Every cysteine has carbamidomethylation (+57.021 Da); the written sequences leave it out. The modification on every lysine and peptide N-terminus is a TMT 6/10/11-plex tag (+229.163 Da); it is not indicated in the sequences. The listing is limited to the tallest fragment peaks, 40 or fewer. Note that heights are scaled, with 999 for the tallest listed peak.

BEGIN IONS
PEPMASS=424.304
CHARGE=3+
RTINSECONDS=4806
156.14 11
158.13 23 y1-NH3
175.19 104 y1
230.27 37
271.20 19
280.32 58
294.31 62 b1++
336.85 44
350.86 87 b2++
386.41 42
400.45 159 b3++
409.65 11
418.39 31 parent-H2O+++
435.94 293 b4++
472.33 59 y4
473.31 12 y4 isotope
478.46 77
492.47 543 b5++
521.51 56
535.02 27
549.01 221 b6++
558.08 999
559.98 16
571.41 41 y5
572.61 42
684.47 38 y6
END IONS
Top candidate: KLVAIIR
Match confidence: 99%
Elemental formula: C54[13C]8H113N13[15N]2O12 | Cleavages seen: 6 of 6 | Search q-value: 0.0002 | Order not shown by the fragments: none

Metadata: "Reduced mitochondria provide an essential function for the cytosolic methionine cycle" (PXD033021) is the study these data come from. The biological material was derived from Paratrimastix pyriformis. The sample: material: cells; tmt channels: differential centrifugation subcellular fractions (LOPIT). Peptides were produced with trypsin as the protease. Measured on Orbitrap Fusion (CID). MS2 resolution: low (0.5 m/z tolerance).